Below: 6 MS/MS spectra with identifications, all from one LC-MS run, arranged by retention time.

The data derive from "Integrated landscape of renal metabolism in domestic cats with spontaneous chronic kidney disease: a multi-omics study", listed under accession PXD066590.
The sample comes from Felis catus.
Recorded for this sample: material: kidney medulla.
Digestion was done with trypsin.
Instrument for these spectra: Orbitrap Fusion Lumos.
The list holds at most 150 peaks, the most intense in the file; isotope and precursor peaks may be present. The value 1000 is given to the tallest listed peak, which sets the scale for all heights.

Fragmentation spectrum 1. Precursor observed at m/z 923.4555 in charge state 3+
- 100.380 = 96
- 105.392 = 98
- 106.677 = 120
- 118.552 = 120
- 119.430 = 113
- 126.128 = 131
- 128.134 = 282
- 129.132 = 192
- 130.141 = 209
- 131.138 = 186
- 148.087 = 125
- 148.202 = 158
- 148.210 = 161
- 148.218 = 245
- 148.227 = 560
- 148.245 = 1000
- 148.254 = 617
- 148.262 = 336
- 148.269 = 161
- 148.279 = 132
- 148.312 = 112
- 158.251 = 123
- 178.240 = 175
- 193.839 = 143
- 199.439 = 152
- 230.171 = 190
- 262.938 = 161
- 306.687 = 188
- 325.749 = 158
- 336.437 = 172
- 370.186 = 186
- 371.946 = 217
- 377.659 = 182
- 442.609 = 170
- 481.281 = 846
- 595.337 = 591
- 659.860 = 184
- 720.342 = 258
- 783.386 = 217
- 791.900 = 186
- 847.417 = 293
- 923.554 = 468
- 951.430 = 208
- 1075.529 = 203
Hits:
#1 [TMT6plex]-K[TMT6plex]C[Carbamidomethyl]VDIDEC[Carbamidomethyl]SQVQQLC[Carbamidomethyl]SQGR, 90%
Mods: a TMT 6/10/11-plex tag on the N-terminus, a TMT 6/10/11-plex tag on K1, carbamidomethylation on C2, carbamidomethylation on C8 and carbamidomethylation on C15
Precursor mass error: -0.4 ppm
Share of listed intensity explained: 35%
From protein: Latent transforming growth factor beta binding protein 1 (LTBP1, A0ABI7WTN2)
Protein's organism: Felis catus
Neutral mass: 2767.345 Da
Fragment assignments:
- y6, 720.342
- y9, 1075.529
- b4²⁺, 481.281
- b6²⁺, 595.337
- b7²⁺, 659.860
- b9²⁺, 783.386
- b10²⁺, 847.417
- cleaved tag, 230.171
- reporter ion, 126.128
- reporter ion, 128.134
- reporter ion, 129.132
- reporter ion, 130.141
- reporter ion, 131.138

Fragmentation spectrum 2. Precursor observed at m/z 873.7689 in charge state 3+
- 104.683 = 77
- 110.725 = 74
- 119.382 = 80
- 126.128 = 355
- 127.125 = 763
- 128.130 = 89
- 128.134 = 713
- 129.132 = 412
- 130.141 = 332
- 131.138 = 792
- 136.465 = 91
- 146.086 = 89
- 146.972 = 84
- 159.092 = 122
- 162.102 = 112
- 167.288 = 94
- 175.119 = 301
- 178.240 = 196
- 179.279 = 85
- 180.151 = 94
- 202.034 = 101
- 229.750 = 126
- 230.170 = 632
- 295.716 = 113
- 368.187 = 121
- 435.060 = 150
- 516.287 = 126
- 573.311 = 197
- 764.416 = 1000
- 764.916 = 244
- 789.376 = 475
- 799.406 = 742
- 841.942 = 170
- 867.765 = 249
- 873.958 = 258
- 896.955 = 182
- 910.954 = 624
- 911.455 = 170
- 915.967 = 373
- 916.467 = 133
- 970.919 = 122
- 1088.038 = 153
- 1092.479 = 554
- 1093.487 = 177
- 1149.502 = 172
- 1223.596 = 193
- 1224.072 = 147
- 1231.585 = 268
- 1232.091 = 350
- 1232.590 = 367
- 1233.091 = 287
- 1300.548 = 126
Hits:
#1 [TMT6plex]-SGNWDSTDGWGAK[TMT6plex]PEGAAAQR, 90%
Mods: a TMT 6/10/11-plex tag on the N-terminus and a TMT 6/10/11-plex tag on K13
Precursor mass error: -1.2 ppm
Share of listed intensity explained: 70%
From protein: Sorting nexin (SNX9, A0ABI7XMS9)
Protein's organism: Felis catus
Neutral mass: 2618.285 Da
Fragment assignments:
- y1, 175.119
- y5, 516.287
- y6, 573.311
- y8, 799.406
- y13²⁺, 764.416
- y16²⁺, 915.967
- b5, 789.376
- b8, 1092.479
- b9, 1149.502
- b13²⁺, 910.954
- b17²⁺, 1088.038
- precursor-H2O³⁺, 867.765
- imm. W, 159.092
- cleaved tag, 230.170
- reporter ion, 126.128
- reporter ion, 127.125
- reporter ion, 128.130
- reporter ion, 128.134
- reporter ion, 129.132
- reporter ion, 130.141
- reporter ion, 131.138
- y13²⁺ iso1, 764.916
- b13²⁺ iso1, 911.455
- y16²⁺ iso1, 916.467
- b8 iso1, 1093.487

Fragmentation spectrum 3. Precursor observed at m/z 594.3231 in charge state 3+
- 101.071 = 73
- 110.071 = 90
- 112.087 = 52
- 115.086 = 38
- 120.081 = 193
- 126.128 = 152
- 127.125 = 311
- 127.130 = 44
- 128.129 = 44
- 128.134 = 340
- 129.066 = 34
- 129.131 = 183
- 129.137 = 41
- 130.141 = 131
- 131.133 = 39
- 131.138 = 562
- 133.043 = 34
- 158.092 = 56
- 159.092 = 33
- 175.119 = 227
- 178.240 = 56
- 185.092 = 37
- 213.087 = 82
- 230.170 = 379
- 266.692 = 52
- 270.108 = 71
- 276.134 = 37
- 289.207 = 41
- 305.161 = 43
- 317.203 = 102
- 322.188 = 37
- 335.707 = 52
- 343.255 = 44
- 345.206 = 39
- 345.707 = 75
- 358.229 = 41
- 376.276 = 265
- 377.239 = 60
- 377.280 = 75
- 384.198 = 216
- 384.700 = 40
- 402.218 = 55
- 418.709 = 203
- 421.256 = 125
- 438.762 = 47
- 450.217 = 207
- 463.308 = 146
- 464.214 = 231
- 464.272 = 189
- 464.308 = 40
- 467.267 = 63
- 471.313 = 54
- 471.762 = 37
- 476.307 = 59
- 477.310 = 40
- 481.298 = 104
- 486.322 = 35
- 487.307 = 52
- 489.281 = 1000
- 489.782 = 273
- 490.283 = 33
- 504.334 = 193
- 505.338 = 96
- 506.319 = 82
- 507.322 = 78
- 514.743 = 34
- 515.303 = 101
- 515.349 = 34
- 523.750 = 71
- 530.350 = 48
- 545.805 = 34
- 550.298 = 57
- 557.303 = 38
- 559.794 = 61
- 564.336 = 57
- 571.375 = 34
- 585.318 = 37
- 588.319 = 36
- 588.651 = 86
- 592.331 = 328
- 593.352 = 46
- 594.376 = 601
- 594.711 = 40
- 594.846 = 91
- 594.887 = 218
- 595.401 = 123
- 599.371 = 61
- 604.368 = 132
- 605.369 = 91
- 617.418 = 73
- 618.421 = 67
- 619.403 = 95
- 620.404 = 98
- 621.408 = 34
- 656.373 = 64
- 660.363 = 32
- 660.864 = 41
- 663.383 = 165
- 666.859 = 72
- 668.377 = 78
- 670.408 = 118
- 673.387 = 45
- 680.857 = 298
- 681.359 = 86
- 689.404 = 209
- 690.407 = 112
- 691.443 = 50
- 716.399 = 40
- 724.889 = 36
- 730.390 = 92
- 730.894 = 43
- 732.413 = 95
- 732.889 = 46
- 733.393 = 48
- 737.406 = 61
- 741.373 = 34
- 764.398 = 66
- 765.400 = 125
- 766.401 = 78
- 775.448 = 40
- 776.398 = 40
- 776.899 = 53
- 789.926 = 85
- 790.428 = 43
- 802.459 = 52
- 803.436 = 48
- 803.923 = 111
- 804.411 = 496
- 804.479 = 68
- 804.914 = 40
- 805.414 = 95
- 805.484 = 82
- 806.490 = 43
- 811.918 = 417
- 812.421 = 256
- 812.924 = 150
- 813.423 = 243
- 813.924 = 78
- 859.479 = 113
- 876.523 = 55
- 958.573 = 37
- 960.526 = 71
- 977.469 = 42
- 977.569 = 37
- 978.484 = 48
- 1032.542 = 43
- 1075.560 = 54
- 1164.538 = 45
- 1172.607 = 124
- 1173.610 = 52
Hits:
#1 [TMT6plex]-SFQPDTGRIEVFR, 99%
Mods: a TMT 6/10/11-plex tag on the N-terminus
Precursor mass error: +0.2 ppm
Share of listed intensity explained: 46%
From protein: pyruvate carboxylase (PC, A0ABI8ASF2)
Protein's organism: Felis catus
Neutral mass: 1779.947 Da
Fragment assignments:
- y1, 175.119
- y2, 322.188
- y3, 421.256
- y4, 550.298
- y5, 663.383
- y8²⁺, 489.281
- y12²⁺, 732.889
- b1, 317.203
- b2, 464.272
- b3, 592.331
- b5, 804.411
- b8²⁺, 559.794
- b10²⁺, 680.857
- b11²⁺, 730.390
- b12²⁺, 803.923
- y1-NH3, 158.092
- y2-NH3, 305.161
- y6-NH3, 802.459
- y7-NH3, 859.479
- y8-NH3, 960.526
- y9-NH3, 1075.560
- y10-NH3, 1172.607
- a1, 289.207
- a3, 564.336
- precursor-H2O³⁺, 588.319
- precursor-NH3³⁺, 588.651
- internal PD-CO, 185.092
- internal PD, 213.087
- internal FQ, 276.134
- imm. Q, 101.071
- imm. R-NH3, 112.087
- imm. F, 120.081
- cleaved tag, 230.170
- reporter ion, 126.128
- reporter ion, 127.125
- reporter ion, 127.130
- reporter ion, 128.129
- reporter ion, 128.134
- reporter ion, 129.131
- reporter ion, 129.137
- reporter ion, 130.141
- reporter ion, 131.133
- reporter ion, 131.138
- y8²⁺ iso1, 489.782
- y8²⁺ iso2, 490.283
- b10²⁺ iso1, 681.359
- b11²⁺ iso1, 730.894
- y12²⁺ iso1, 733.393
- b5 iso1, 805.414
- y10-NH3 iso1, 1173.610

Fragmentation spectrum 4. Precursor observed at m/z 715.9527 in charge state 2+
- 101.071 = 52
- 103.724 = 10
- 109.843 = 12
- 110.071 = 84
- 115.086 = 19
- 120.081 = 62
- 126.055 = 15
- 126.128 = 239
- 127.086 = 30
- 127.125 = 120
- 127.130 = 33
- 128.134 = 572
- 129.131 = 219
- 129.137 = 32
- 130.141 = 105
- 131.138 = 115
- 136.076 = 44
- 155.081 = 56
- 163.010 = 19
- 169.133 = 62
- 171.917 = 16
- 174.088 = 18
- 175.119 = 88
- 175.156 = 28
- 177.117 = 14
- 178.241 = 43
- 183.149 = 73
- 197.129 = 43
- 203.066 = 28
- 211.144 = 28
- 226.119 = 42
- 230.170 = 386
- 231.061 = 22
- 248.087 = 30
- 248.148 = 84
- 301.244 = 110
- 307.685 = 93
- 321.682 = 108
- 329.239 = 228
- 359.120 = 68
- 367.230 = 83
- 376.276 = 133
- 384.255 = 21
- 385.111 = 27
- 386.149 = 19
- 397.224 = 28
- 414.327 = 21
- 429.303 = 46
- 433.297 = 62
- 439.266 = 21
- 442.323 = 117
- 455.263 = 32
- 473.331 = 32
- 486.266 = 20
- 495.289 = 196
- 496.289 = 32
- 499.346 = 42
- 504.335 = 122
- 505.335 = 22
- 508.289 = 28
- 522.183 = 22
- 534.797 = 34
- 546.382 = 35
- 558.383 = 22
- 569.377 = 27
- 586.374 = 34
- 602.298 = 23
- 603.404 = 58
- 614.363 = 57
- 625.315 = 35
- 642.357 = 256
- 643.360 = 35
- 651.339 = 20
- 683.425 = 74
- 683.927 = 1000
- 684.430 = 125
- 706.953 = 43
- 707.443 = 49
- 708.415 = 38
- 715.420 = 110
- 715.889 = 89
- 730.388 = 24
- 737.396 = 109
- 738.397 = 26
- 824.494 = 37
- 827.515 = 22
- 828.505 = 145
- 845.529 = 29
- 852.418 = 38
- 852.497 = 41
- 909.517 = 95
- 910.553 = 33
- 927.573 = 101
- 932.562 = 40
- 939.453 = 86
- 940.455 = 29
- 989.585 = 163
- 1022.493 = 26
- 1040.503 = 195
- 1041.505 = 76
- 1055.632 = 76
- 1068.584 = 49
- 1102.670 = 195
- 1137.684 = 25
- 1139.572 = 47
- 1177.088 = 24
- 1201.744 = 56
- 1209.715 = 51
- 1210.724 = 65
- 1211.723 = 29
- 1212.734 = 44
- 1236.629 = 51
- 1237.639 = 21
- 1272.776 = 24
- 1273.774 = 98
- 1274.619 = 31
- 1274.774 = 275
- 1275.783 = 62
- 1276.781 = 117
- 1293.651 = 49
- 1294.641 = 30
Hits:
#1 [TMT6plex]-VIGSELVQK[TMT6plex], 99%
Mods: a TMT 6/10/11-plex tag on the N-terminus and a TMT 6/10/11-plex tag on K9
Precursor mass error: -0.1 ppm
Share of listed intensity explained: 38%
From protein: 26S proteasome regulatory subunit 7 (PSMC2, A0ABI7XUM1)
Protein's organism: Felis catus
Neutral mass: 1429.891 Da
Fragment assignments:
- y1, 376.276
- y2, 504.335
- y3, 603.404
- y5, 845.529
- y6, 932.562
- y7, 989.585
- y8, 1102.670
- b1, 329.239
- b2, 442.323
- b3, 499.346
- b4, 586.374
- b6, 828.505
- b7, 927.573
- b8, 1055.632
- y5-H2O, 827.515
- a1, 301.244
- a2, 414.327
- a4, 558.383
- precursor-H2O²⁺, 706.953
- precursor-NH3²⁺, 707.443
- imm. Q, 101.071
- cleaved tag, 230.170
- reporter ion, 126.128
- reporter ion, 127.125
- reporter ion, 127.130
- reporter ion, 128.134
- reporter ion, 129.131
- reporter ion, 129.137
- reporter ion, 130.141
- reporter ion, 131.138
- y2 iso1, 505.335

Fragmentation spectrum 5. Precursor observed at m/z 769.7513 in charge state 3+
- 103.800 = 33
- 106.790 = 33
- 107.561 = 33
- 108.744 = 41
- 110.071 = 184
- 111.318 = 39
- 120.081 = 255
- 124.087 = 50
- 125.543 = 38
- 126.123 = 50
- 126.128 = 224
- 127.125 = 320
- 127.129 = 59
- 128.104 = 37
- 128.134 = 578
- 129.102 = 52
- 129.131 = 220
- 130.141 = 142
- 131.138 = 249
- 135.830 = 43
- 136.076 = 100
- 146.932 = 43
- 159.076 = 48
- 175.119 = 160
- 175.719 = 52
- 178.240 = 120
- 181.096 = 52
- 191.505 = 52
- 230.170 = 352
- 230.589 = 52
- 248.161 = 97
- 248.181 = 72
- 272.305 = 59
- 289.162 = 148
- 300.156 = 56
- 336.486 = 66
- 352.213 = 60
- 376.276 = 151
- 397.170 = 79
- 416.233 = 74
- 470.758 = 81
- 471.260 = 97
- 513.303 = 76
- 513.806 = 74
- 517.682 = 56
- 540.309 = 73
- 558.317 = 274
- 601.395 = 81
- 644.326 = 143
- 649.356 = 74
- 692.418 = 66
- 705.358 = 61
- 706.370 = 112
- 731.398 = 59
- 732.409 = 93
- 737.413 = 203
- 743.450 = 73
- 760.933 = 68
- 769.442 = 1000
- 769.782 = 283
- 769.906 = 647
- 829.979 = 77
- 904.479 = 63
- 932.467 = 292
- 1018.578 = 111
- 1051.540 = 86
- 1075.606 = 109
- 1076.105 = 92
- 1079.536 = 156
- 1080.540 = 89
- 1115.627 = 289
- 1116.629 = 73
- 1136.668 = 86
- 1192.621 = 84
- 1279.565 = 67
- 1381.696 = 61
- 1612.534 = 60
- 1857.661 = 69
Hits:
#1 [TMT6plex]-SFQGGPEFLPPASASTQK[TMT6plex], 90%
Mods: a TMT 6/10/11-plex tag on the N-terminus and a TMT 6/10/11-plex tag on K18
Precursor mass error: +0.4 ppm
Share of listed intensity explained: 43%
From protein: Poly [ADP-ribose] polymerase (ZC3HAV1, A0ABI7WUT6)
Protein's organism: Felis catus
Neutral mass: 2306.232 Da
Fragment assignments:
- y1, 376.276
- y4, 692.418
- y8, 1018.578
- y9, 1115.627
- y9²⁺, 558.317
- b4, 649.356
- b5, 706.370
- b7, 932.467
- b8, 1079.536
- b9, 1192.621
- a7, 904.479
- a8, 1051.540
- imm. F, 120.081
- cleaved tag, 230.170
- reporter ion, 126.123
- reporter ion, 126.128
- reporter ion, 127.125
- reporter ion, 127.129
- reporter ion, 128.134
- reporter ion, 129.131
- reporter ion, 130.141
- reporter ion, 131.138
- b8 iso1, 1080.540
- y9 iso1, 1116.629

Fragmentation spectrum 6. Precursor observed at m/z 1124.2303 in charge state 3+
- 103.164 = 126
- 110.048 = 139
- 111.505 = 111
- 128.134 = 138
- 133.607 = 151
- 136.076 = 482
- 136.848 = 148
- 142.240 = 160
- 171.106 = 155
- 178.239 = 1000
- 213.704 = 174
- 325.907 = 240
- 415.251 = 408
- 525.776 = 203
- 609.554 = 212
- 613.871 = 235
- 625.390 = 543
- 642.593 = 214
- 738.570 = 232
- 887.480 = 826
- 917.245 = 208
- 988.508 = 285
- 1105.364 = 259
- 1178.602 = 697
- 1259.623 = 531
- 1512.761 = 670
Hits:
#1 [TMT6plex]-ANPIFDYQLYFQEPGVAEAELEQNLSR, 90%
Mods: a TMT 6/10/11-plex tag on the N-terminus
Precursor mass error: -0.9 ppm
Share of listed intensity explained: 54%
From protein: AB hydrolase-1 domain-containing protein (EPHX2, A0ABI7ZL20)
Protein's organism: Felis catus
Neutral mass: 3369.669 Da
Fragment assignments:
- y8, 988.508
- y11, 1259.623
- y14, 1512.761
- b2, 415.251
- b4, 625.390
- b6, 887.480
- b8, 1178.602
- imm. Y, 136.076
- reporter ion, 128.134